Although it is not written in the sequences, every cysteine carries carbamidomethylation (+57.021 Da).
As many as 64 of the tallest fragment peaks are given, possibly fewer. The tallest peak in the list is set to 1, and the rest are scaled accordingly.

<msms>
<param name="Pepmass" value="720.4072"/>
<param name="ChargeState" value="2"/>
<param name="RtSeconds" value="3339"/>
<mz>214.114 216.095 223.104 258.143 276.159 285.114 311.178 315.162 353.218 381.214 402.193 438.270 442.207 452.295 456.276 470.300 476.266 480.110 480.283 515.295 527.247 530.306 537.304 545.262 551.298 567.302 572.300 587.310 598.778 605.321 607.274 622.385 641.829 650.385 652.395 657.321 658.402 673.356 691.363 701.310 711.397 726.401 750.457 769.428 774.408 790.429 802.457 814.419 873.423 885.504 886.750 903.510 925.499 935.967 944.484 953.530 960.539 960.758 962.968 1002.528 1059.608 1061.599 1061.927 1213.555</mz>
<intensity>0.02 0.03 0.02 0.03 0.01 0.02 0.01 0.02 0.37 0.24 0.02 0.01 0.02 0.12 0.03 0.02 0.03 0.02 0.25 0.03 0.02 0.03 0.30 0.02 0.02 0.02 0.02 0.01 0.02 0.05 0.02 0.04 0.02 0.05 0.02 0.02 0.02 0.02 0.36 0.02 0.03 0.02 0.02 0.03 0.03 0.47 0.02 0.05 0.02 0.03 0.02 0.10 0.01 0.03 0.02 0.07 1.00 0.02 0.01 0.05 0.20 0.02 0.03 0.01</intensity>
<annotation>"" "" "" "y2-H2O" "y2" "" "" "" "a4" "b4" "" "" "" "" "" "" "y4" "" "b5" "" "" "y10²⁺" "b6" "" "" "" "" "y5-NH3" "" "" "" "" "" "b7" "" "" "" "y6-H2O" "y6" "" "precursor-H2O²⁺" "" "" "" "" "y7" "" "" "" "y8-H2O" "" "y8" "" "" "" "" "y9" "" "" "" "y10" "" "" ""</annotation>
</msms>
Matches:
* [Gln->pyro-Glu]-QGVIVGIVSQSLEK (uncertain)
* [Gln->pyro-Glu]-QGVIVGIVSQSIEK (uncertain)
I/L variants: identical fragment masses.
Observed mass: 1438.800 Da

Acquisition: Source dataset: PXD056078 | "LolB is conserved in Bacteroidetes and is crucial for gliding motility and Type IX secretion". The sample was sourced from Flavobacterium johnsoniae. The proteins had been digested by trypsin. Instrument: timsTOF Pro.